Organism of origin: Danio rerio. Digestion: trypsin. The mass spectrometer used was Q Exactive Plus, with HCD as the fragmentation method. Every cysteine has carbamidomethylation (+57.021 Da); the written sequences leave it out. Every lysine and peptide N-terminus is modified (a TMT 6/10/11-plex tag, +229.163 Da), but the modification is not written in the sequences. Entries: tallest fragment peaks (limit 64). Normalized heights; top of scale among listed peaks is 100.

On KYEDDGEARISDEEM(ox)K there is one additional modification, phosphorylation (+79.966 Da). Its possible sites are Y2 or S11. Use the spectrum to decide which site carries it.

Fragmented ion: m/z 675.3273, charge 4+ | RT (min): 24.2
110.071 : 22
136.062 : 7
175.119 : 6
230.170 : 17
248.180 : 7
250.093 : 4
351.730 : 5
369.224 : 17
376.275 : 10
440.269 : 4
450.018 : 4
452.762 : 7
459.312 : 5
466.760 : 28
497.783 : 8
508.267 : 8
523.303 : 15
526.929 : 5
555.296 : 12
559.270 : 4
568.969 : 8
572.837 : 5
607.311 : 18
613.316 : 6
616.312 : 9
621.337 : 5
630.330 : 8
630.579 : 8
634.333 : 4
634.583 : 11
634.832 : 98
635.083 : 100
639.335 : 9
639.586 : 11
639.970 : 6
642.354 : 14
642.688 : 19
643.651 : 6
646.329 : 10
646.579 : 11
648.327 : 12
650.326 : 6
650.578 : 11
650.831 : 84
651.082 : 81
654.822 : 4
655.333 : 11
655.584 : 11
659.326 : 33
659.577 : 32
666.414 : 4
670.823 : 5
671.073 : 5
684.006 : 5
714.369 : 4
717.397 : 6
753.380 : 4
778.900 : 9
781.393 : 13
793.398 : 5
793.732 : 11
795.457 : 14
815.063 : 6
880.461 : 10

Agreement with b(4) 2+ at 497.783, b(5) 2+ at 555.296 and b(7) 2+ at 648.327 is found for S11 but not for Y2. S11 is the modified position, so the peptide reads KYEDDGEARIS(ph)DEEM(ox)K.

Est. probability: 0.99
Matched peaks:
  230.170 intact tag
  376.275 y(1)
  440.269 b(3) 2+
  459.312 y(2)-CH4SO
  497.783 b(4) 2+
  508.267 b(9) 3+
  555.296 b(5) 2+
  639.970 b(12) 3+
  648.327 b(7) 2+
  650.831 prec-H3PO4 4+
  651.082 prec-H3PO4 4+ isotope
  659.326 prec-CH4SO 4+
  659.577 prec-CH4SO 4+ isotope
  670.823 prec-H2O 4+
  671.073 prec-NH3 4+
  717.397 y(4)-CH4SO
  753.380 b(9)-NH3 2+
  781.393 y(4)